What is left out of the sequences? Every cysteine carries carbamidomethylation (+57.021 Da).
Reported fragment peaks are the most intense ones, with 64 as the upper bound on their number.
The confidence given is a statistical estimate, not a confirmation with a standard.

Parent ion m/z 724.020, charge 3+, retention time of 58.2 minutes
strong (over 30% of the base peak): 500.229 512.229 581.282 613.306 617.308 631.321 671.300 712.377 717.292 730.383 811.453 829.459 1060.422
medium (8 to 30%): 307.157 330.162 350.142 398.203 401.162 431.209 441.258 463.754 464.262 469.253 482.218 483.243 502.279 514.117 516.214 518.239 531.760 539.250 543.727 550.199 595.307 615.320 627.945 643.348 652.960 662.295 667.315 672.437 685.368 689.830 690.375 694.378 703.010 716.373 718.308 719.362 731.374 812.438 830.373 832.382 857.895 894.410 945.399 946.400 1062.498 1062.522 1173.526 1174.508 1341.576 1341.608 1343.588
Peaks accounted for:
| m/z | ion |
|---|---|
| 516.21 | y(4)+ |
| 717.29 | y(6)+ +NS |
| 830.37 | y(7)+ +L |
| 945.40 | y(8)+ +D |
| 1060.42 | y(9)+ +D |
| 1173.53 | y(10)+ +L |
| 1341.61 | y(12)+ +PA |
| 671.30 | y(12)++ |
| 502.28 | b(5)+ |
| 631.32 | b(6)+ +E |
| 730.38 | b(7)+ +V |
| 829.46 | b(8)+ +V |
| 350.14 | y(6)-H2O++ |
| 662.30 | y(12)-H2O++ |
| 613.31 | b(6)-H2O+ |
| 712.38 | b(7)-H2O+ |
| 811.45 | b(8)-H2O+ |
| 330.16 | internal TEV |
| 431.21 | internal TTEV |
| 512.23 | internal PALDD |
| 946.40 | y(8)+ iso1 |
Match: IVSTTEVVPALDDLNSHVTC
Chance of being right: 0.90
Molecular formula: C92H152N24O34S | Monoisotopic mass: 2169.0623 Da | Peptide ends: one end was not made by the enzyme | Order taken from the database: I1-T5, P9-A10, N15-S16, H17-C20

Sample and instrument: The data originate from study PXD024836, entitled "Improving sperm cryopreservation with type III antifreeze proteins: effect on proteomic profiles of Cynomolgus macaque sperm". Recorded for this sample: organism: Macaca fascicularis; material: sperm. Proteolytic enzyme: trypsin. MS instrument: timsTOF Pro.